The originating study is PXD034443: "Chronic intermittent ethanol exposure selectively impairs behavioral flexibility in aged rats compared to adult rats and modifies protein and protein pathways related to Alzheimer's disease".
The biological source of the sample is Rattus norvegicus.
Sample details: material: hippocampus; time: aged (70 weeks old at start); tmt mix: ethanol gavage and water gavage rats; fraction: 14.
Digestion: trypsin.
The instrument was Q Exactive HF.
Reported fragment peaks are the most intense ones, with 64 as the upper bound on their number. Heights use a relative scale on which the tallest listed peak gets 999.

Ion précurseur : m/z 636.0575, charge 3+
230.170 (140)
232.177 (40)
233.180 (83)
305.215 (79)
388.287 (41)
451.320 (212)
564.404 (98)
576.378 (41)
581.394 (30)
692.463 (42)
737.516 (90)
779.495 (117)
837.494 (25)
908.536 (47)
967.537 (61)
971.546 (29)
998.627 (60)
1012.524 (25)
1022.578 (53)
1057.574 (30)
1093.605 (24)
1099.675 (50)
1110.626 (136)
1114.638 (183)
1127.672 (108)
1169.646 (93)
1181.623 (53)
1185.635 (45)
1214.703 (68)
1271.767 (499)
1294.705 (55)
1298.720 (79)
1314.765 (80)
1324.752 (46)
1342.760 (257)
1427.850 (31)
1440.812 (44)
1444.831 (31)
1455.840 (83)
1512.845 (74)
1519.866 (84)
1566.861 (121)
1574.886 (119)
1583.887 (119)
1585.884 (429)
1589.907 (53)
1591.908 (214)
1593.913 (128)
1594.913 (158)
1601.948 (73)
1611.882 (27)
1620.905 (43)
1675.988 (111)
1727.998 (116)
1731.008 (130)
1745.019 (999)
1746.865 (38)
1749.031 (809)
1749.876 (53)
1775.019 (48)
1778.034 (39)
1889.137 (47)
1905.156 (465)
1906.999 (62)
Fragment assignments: {"451.320": "y1 +K(+304.21)", "564.404": "y2 +I", "692.463": "y3 +Q", "779.495": "y4 +S", "908.536": "y5 +E", "1022.578": "y6 +N", "1169.646": "y7 +F", "737.516": "b1 +(+304.21)-K(+304.21)", "998.627": "b3 +FN", "1127.672": "b4 +E", "1214.703": "b5 +S", "1342.760": "b6 +Q", "1455.840": "b7 +I", "1324.752": "b6-18", "1099.675": "a4", "1314.765": "a6", "1427.850": "a7", "305.215": "cleaved tag"}
Ranked matches:
  (+304.21)-K(+304.21)FNESQIK(+304.21) | very strong, 99%
Mods: a TMTpro tag on the N-terminus, a TMTpro tag on K1 and a TMTpro tag on K8
Chemical formula: C68[13C]21H147N15[15N]6O23
Error: +0.1 ppm
Intensity explained: 21%
Cleavages seen: 7 of 7
Source protein: Rho GTPase-activating protein 5 (Arhgap5, A6HBI5)
Position in protein: 740-747
Organism: Rattus norvegicus
Neutral mass: 1905.151 Da